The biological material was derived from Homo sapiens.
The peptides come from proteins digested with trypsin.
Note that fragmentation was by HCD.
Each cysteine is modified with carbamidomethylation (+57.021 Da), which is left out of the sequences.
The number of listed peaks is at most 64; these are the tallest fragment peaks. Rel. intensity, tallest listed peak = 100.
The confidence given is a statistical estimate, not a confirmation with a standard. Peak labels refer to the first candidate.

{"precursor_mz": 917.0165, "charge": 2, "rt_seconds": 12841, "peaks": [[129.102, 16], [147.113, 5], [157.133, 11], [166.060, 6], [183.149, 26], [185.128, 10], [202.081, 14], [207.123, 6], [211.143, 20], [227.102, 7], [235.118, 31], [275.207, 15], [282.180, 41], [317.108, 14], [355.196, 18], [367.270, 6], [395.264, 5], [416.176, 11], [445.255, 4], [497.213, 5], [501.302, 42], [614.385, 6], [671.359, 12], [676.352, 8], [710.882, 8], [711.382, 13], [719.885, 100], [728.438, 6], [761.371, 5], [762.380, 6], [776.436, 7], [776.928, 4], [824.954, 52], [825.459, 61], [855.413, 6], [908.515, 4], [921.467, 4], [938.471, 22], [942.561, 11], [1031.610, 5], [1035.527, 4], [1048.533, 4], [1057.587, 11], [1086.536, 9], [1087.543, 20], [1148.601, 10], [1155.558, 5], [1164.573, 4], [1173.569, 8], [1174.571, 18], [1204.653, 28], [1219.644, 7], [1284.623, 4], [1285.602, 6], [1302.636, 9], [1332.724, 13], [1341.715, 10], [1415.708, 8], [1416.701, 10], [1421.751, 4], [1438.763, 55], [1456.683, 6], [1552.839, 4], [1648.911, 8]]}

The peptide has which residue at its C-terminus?
K, that is, lysine.

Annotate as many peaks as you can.
147.113: y1 +K
275.207: y2 +K
501.302: y4 +PE
614.385: y5 +L
942.561: y8 +TIN
1057.587: y9 +D
1204.653: y10 +F
1341.715: y11 +H
671.359: y11++
1438.763: y12 +P
719.885: y12++
1648.911: y14 +PL
824.954: y14++
185.128: b2 +AL
282.180: b3 +P
395.264: b4 +L
776.436: b7 +PHF
1219.644: b11
1332.724: b12 +L
129.102: y1-H2O
1421.751: y12-NH3
710.882: y12-H2O++
157.133: a2
367.270: a4
183.149: LP-CO internal
207.123: PH-CO internal
211.143: LP internal
227.102: PE internal
235.118: PH internal
355.196: PEK internal
445.255: PLPH internal
497.213: PHFD internal
711.382: y12-H2O++ M+1
825.459: y14++ M+1

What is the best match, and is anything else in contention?
ALPLPHFDTINLPEKK (confident)

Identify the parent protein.
Targeting protein for Xklp2 (TPX2, Q9ULW0), residues 568 to 583.

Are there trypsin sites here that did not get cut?
1 found, after K15.

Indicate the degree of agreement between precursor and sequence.
With a calculated m/z of 917.0171, the error comes to -0.6 ppm.

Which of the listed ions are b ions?
b2, b3, b4, b7, b11 and b12.